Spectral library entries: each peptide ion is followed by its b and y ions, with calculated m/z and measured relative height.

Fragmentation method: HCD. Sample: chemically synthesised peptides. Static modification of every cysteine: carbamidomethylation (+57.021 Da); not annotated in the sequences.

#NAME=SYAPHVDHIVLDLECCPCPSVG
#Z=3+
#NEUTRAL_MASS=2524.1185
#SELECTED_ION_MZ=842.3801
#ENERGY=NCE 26
175.108/18.0 [y2]
251.103/5.3 [b2]
262.140/4.9 [y3]
322.140/5.9 [b3]
359.193/82.1 [y4]
510.749/9.4 [b9^2]
519.223/4.6 [y5]
560.283/12.8 [b10^2]
616.276/19.4 [y6]
616.825/13.1 [b11^2]
674.338/36.1 [b12^2]
730.880/24.4 [b13^2]
795.402/48.4 [b14^2]
875.417/32.6 [b15^2]
907.406/6.6 [b8]
955.432/100.0 [b16^2]
1003.959/5.4 [b17^2]
1020.490/17.7 [b9]
1083.974/82.5 [b18^2]
1119.558/15.4 [b10]
1176.016/10.3 [b20^2]
1232.642/9.9 [b11]
1347.669/9.7 [b12]
1460.753/8.1 [b13]
1589.796/12.4 [b14]

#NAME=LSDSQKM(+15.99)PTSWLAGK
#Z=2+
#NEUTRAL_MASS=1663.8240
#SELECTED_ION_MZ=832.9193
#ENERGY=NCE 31
147.113/25.1 [y1]
201.123/100.0 [b2]
204.134/39.3 [y2]
275.171/37.8 [y3]
316.150/7.8 [b3]
388.255/17.3 [y4]
531.241/4.8 [b5]
574.335/4.8 [y5]
659.336/8.9 [b6]
661.367/3.6 [y6]
675.348/4.1 [y12^2]
806.371/8.1 [b7]
859.467/32.9 [y8]
1006.503/10.6 [y9]

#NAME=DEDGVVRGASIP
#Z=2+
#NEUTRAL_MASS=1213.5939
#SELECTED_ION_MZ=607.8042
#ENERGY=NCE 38
116.071/100.0 [y1]
229.155/2.7 [y2]
245.077/13.5 [b2]
316.187/1.1 [y3]
360.104/2.9 [b3]
417.125/4.3 [b4]
516.194/3.2 [b5]
600.346/2.6 [y6]
615.262/1.0 [b6]
699.415/8.2 [y7]
771.363/3.8 [b7]
798.483/1.5 [y8]
828.385/1.0 [b8]
855.505/9.3 [y9]
899.422/4.3 [b9]
970.532/7.7 [y10]
986.454/33.3 [b10]
1099.538/9.6 [b11]

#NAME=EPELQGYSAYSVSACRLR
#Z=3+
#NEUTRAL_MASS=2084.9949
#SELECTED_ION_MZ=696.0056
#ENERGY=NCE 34
175.119/8.5 [y1]
227.103/5.1 [b2]
288.203/2.3 [y2]
356.145/1.8 [b3]
381.706/1.4 [y6^2]
431.240/1.1 [y7^2]
469.229/1.3 [b4]
474.756/1.9 [y8^2]
556.287/5.6 [y9^2]
591.806/5.6 [y10^2]
635.322/18.6 [y11^2]
675.372/0.7 [y5]
716.854/11.0 [y12^2]
745.364/100.0 [y13^2]
762.404/2.1 [y6]
809.394/42.5 [y14^2]
861.472/1.0 [y7]
865.936/14.7 [y15^2]
930.457/10.0 [y16^2]
948.504/1.2 [y8]
978.983/0.6 [y17^2]
1111.568/1.4 [y9]
1269.637/0.6 [y11]

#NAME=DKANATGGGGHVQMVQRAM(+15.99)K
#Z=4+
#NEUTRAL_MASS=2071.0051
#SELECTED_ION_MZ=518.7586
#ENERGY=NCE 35
147.113/14.4 [y1]
244.129/25.0 [b2]
294.148/6.3 [y2]
301.151/3.3 [b6^2]
315.166/19.1 [b3]
358.172/3.2 [b8^2]
365.185/3.2 [y3]
374.710/2.9 [y6^2]
415.218/8.3 [y10^3]
429.209/19.7 [b4]
434.225/2.0 [y11^3]
440.231/3.7 [y7^2]
453.232/6.7 [y12^3]
472.240/14.8 [y13^3]
483.723/9.0 [b11^2]
491.247/19.1 [y14^3]
500.246/27.2 [b5]
504.260/6.9 [y8^2]
521.286/8.3 [y4]
524.929/21.5 [y15^3]
533.257/3.6 [b12^2]
548.608/3.1 [y16^3]
553.794/15.8 [y9^2]
597.286/9.4 [b13^2]
601.294/4.7 [b6]
610.302/3.9 [y18^3]
622.324/7.1 [y10^2]
649.345/19.1 [y5]
650.834/6.4 [y11^2]
662.807/3.2 [b14^2]
679.345/14.2 [y12^2]
707.856/29.4 [y13^2]
736.366/100.0 [y14^2]
748.413/11.5 [y6]
786.890/42.3 [y15^2]
822.409/16.7 [y16^2]
829.380/4.0 [b10]
879.454/15.3 [y7]
1007.513/14.6 [y8]
1106.581/5.8 [y9]